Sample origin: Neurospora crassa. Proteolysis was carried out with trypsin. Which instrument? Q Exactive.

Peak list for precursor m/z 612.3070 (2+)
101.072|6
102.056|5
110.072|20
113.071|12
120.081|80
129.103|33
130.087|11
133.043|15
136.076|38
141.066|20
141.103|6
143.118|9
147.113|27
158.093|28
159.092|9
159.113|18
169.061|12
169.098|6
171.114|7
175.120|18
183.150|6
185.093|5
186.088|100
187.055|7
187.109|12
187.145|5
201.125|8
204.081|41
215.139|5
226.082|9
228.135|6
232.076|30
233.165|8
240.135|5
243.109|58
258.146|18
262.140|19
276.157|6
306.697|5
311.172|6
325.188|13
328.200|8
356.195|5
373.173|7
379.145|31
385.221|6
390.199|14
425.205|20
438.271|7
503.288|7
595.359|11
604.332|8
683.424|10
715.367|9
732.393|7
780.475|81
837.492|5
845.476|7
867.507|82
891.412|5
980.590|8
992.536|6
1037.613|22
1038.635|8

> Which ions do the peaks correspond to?
- 120.081: imm(F)
- 204.081: a2
- 129.103: y1-H2O
- 379.145: b3
- 232.076: b2
- 147.113: y1
- 258.146: y2-H2O
- 133.043: a1
- 390.199: y3
- 130.087: y1-NH3
- 715.367: y6-NH3
- 604.332: y5
- 732.393: y6
- 503.288: y4
- 373.173: y3-NH3
- 845.476: y7
- 276.157: y2
- 992.536: y8
- 101.072: imm(Q)
- 102.056: imm(E)

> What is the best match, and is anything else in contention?
C[Carbamidomethyl]AFIQTLNEK, 99%

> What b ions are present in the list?
b2 and b3.